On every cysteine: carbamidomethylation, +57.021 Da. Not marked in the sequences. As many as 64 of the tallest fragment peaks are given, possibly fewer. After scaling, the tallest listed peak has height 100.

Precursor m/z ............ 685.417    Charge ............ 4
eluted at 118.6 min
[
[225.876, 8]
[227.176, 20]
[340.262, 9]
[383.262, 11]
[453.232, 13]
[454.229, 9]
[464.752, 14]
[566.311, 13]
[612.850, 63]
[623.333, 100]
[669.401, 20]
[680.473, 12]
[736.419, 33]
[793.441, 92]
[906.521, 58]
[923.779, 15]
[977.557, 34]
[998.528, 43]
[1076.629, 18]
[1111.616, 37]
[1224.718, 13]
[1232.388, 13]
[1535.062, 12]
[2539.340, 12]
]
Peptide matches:
* IPSIATGMVGALLLLLVVALGIGLFMR (confidence 0.90)
Elemental formula: C129H224N30O30S2; Theoretical neutral mass: 2737.6366 Da; Explained intensity: 73%; Protein: Epidermal growth factor receptor (EGFR, P00533); Residues: 643-669; Stretches of unproven order: I1-A11, L14-V17, F25-R27
Assignments: internal LL at 227.176; internal LLL at 340.262; internal LVVA at 383.262; y3+ at 453.232; y4+ at 566.311; y5+ at 623.333; y6+ at 736.419; y7+ at 793.441; y8+ at 906.521; y9+ at 977.557; b11+ at 998.528; y10+ at 1076.629; b12+ at 1111.616; b13+ at 1224.718

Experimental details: The sample originates from Homo sapiens. Sample conditions: material: cells; extract: EGFR immunoprecipitate; method: AP-MS, Q Exactive. The digest was prepared with trypsin. MS2 fragmentation method: HCD.